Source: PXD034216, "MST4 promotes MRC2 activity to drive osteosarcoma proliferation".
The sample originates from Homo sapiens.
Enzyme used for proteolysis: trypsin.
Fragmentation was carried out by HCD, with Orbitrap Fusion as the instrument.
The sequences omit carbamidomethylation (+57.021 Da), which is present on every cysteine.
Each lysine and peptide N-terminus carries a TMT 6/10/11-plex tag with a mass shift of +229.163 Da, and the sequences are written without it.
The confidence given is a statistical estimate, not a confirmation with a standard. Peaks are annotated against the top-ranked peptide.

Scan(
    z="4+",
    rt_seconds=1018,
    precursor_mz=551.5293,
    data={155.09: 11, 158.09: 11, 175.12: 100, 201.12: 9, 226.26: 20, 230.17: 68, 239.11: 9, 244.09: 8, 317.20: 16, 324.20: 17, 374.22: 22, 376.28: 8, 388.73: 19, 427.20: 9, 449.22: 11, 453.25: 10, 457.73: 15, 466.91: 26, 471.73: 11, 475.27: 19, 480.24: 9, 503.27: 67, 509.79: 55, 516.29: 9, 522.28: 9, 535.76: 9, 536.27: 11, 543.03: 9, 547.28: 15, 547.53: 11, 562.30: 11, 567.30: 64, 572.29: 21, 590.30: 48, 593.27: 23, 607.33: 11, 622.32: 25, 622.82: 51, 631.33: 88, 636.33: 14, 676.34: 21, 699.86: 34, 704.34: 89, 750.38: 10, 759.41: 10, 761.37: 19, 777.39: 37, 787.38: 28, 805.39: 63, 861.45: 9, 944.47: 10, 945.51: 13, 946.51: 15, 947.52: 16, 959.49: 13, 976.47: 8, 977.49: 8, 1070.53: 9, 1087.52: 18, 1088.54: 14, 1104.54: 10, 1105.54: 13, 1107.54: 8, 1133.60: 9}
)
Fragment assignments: 175.12 y1; 324.20 y3²⁺; 388.73 y4²⁺; 453.25 y5²⁺; 509.79 y6²⁺; 1133.60 y7; 567.30 y7²⁺; 631.33 y8²⁺; 699.86 y9²⁺; 466.91 y9³⁺; 750.38 y10²⁺; 317.20 b1; 374.22 b2; 503.27 b3; 590.30 b4; 704.34 b5; 805.39 b6; 471.73 b7²⁺; 535.76 b8²⁺; 593.27 b9²⁺; 158.09 y1-NH3; 759.41 y4-NH3; 622.32 y8-H2O²⁺; 622.82 y8-NH3²⁺; 572.29 b4-H2O; 787.38 b6-H2O; 562.30 a4; 676.34 a5; 777.39 a6; 547.28 precursor-NH3⁴⁺; 239.11 int. TH; 244.09 int. QD; 230.17 tag ion; 547.53 precursor-NH3⁴⁺ 13C
ID: SGESNTHQDIEEKDR
Confidence: almost certain
Mods: only the fixed ones | Chemical formula: C84[13C]8H149N25[15N]2O35 | Theoretical neutral mass: 2202.0918 Da | Mass error: -1.7 ppm | Bond coverage: 13 of 14 | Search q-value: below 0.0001 | Protein's organism: Homo sapiens | Precursor neutral mass: 2202.088 Da | Residues whose order the peaks leave open: K13-D14